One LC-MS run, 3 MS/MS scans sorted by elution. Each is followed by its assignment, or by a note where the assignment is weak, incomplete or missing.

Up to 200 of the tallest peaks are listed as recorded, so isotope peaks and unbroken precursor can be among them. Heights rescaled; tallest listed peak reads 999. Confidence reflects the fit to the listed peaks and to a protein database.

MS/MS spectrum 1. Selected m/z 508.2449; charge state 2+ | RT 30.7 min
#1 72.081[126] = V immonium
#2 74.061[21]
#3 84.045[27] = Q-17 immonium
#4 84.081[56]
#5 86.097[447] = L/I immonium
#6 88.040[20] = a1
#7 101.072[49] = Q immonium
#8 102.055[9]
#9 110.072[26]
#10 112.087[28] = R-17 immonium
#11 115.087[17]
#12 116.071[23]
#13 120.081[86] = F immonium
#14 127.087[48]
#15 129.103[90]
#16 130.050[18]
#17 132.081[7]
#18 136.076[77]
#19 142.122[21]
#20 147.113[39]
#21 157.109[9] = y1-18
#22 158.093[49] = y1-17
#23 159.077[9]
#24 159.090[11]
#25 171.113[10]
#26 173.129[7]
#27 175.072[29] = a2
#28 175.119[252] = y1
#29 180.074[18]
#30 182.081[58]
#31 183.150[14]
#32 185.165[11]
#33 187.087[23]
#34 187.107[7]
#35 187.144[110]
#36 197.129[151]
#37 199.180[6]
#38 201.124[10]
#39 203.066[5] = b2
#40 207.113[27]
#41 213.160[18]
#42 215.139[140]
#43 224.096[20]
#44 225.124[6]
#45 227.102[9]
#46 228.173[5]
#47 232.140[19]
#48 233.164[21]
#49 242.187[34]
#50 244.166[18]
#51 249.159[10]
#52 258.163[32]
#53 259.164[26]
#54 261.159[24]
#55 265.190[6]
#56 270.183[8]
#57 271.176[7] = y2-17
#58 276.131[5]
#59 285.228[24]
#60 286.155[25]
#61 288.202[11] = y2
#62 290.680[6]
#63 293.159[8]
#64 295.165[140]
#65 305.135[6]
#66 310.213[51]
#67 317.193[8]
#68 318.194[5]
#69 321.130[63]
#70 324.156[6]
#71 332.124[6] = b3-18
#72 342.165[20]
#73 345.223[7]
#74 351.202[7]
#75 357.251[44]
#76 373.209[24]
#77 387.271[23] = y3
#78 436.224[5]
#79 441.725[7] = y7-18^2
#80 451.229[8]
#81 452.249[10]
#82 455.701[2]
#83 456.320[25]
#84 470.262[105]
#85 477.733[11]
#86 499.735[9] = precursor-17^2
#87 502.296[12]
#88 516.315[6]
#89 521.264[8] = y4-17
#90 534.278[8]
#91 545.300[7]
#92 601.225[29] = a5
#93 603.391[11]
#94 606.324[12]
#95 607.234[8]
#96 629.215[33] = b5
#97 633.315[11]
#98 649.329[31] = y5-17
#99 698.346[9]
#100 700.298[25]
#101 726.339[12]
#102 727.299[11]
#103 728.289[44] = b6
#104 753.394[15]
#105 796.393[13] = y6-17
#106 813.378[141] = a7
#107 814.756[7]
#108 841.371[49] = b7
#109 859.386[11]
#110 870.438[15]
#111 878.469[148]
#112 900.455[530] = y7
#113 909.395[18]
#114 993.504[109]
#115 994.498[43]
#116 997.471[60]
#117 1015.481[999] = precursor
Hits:
1) DSFQEVLR plus a sodium ion in place of a proton (+21.982 Da), site not determined: fairly confident, 90%
Neutral mass: 1014.475 Da

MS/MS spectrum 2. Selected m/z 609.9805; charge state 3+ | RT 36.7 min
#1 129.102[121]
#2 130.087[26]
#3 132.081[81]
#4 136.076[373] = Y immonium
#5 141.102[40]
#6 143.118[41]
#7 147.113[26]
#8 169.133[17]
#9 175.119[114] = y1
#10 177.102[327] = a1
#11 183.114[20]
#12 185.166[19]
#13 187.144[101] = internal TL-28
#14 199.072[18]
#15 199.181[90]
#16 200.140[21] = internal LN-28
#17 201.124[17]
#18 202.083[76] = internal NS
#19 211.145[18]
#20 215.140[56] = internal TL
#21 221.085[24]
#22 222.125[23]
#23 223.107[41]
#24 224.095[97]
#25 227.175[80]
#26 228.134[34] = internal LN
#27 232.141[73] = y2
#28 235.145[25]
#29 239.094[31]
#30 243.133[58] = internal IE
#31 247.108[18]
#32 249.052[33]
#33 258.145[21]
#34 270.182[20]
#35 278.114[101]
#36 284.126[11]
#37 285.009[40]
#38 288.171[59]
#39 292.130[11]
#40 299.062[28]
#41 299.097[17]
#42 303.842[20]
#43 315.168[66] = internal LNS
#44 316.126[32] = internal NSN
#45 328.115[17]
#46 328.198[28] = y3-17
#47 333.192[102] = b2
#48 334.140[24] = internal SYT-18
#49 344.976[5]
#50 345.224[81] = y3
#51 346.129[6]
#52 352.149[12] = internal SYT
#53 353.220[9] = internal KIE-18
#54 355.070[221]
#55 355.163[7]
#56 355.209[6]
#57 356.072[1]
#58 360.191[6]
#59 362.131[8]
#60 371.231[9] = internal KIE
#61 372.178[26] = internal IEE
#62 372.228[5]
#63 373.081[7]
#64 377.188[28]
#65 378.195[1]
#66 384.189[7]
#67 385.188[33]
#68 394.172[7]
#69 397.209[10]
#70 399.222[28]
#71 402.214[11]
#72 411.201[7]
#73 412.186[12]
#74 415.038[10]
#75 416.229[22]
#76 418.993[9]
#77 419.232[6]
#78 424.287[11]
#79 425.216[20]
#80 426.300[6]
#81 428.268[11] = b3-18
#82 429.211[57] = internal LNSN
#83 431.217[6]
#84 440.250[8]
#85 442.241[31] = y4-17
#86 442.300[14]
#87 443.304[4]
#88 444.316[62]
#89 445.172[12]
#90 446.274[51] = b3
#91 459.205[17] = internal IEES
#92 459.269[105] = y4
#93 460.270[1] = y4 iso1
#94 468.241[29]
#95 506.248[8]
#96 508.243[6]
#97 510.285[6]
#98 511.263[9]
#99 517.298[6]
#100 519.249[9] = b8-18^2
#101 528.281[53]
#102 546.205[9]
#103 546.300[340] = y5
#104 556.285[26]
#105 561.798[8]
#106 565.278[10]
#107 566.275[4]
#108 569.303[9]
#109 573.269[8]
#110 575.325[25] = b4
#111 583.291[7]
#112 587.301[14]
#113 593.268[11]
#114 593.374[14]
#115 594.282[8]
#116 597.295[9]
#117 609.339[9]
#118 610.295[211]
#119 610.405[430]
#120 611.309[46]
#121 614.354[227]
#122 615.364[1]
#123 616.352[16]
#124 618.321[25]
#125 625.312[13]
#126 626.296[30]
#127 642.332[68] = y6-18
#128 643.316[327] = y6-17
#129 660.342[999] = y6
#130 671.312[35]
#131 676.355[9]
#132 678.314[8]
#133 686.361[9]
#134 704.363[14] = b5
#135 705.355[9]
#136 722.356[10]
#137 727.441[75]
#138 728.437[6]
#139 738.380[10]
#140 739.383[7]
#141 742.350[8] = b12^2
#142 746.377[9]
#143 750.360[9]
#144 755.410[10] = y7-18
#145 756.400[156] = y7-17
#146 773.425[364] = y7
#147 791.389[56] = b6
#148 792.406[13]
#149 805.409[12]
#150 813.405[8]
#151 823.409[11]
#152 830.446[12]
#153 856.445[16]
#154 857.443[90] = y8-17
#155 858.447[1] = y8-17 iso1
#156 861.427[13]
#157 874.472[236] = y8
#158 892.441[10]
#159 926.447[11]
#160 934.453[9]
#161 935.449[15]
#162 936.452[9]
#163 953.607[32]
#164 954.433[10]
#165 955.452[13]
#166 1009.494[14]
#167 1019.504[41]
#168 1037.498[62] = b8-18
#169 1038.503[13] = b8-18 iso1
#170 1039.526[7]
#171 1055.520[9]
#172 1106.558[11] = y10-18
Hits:
1) (cam)-FKIEESYTLNSNLGR: leaning, 70%
Neutral mass: 1826.920 Da

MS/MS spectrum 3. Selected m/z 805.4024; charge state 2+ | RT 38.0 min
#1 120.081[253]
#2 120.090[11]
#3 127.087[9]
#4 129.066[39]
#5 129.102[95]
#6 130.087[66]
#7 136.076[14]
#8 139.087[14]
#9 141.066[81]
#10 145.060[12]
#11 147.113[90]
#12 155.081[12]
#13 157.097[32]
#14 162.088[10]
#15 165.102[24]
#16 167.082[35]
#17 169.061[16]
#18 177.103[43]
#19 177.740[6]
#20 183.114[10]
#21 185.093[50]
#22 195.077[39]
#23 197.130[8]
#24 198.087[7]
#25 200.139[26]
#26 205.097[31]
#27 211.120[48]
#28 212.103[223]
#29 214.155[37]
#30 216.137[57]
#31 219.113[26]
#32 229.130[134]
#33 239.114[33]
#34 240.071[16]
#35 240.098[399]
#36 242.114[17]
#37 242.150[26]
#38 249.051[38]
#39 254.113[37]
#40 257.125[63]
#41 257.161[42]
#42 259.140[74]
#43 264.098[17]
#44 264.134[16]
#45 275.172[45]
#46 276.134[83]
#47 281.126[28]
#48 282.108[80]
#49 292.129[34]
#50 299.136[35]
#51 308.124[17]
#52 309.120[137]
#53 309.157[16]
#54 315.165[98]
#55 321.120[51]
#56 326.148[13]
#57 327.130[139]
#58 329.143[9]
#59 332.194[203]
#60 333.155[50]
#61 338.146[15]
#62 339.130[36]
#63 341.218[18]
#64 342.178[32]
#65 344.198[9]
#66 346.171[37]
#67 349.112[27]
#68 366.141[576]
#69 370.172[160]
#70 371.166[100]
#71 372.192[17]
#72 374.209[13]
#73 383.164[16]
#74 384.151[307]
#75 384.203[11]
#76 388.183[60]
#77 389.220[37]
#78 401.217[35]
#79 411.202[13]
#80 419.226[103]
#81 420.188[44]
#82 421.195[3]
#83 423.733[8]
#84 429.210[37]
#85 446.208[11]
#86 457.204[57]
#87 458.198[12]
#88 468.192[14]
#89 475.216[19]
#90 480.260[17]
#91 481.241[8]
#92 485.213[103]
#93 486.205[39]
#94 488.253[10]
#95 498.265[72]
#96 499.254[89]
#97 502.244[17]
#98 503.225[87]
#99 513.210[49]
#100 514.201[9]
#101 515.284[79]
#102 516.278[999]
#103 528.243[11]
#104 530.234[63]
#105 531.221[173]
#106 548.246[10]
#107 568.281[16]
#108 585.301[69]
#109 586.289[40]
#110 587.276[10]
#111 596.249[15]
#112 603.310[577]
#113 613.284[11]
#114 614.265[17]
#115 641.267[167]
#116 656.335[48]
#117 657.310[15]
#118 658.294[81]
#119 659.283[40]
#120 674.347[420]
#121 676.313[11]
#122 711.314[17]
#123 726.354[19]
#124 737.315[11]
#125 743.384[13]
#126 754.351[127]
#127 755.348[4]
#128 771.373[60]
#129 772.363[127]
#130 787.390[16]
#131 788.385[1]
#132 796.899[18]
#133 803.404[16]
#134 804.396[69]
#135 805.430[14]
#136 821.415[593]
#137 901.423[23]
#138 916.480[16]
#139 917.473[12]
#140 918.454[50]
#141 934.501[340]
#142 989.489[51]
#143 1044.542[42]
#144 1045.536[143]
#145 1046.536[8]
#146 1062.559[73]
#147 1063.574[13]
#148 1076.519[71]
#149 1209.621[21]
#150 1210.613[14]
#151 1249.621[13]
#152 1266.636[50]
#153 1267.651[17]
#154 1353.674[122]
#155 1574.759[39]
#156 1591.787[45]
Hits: no peptide assigned
Neutral mass: 1608.790 Da

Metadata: Organism: Mus musculus. Experimental condition: strain: C57BL/6; material: knee joint cartilage; health: osteoarthritis (anterior cruciate ligament transection). The peptides result from digestion with trypsin. Mass spectrometer used: Q Exactive HF.